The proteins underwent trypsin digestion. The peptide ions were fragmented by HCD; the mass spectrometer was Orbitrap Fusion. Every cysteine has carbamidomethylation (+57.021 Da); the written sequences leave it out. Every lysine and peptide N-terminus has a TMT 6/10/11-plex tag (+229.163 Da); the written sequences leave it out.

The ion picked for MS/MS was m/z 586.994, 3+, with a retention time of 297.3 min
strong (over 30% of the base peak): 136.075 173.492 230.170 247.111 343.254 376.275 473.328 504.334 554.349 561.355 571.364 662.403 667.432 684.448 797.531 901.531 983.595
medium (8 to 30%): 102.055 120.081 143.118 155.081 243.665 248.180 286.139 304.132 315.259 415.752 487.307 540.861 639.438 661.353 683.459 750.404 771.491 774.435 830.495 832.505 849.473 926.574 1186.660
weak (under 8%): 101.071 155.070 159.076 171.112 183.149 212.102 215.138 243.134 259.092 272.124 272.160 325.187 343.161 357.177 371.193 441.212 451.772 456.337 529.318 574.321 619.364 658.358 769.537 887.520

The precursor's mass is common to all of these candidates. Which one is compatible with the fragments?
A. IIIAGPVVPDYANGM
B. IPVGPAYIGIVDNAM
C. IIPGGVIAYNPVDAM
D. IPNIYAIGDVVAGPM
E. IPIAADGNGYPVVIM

Selected: D, IPNIYAIGDVVAGPM. Matched b and y ions: 2 for A, 1 for B, 3 for C, 8 for D and 1 for E.

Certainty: very high, 99%
Peaks accounted for: 247.11 (y2) | 304.13 (y3) | 343.25 (b1) | 554.35 (b3) | 667.43 (b4) | 830.50 (b5) | 901.53 (b6) | 1186.66 (b9) | 315.26 (a1) | 639.44 (a4) | 272.12 (int. GDV) | 286.14 (int. IGD) | 325.19 (int. PNI) | 357.18 (int. AIGD) | 371.19 (int. GDVV) | 136.08 (imm Y) | 230.17 (intact tag)